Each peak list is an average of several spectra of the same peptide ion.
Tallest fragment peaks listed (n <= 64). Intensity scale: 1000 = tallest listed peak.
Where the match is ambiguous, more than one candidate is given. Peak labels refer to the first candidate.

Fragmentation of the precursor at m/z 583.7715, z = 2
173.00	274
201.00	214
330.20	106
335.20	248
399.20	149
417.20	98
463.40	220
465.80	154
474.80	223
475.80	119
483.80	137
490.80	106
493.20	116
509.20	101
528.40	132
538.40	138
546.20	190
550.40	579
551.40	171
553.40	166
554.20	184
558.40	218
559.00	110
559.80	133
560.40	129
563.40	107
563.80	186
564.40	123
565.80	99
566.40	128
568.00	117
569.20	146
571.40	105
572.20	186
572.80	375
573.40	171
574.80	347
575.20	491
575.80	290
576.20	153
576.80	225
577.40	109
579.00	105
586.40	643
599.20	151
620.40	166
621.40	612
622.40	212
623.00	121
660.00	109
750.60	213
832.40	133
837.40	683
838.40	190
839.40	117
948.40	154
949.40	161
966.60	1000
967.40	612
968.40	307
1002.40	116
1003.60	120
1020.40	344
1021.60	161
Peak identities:
m/z 335.20: y3
m/z 463.40: y4
m/z 550.40: y5
m/z 621.40: y6
m/z 750.60: y7
m/z 837.40: y8
m/z 966.60: y9
m/z 483.80: y9^2
m/z 201.00: b2
m/z 330.20: b3
m/z 417.20: b4
m/z 546.20: b5
m/z 832.40: b8
m/z 1020.40: b10
m/z 949.40: y9-NH3
m/z 399.20: b4-H2O
m/z 1002.40: b10-H2O
m/z 575.20: precursor-H2O^2
m/z 551.40: y5 iso1
m/z 622.40: y6 iso1
m/z 838.40: y8 iso1
m/z 967.40: y9 iso1
m/z 1021.60: b10 iso1
Best hit: TVESEASQGMK
Chance of being right: 0.99
Molecular formula: C46H79N13O20S
Bond coverage: 8 of 10
Order not fixed by the main ion series: T1-V2, G9-M10

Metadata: Sampled organism(s): Danio rerio. Fragmentation used: CID. Low-resolution MS/MS; allow 0.5 m/z on fragment masses.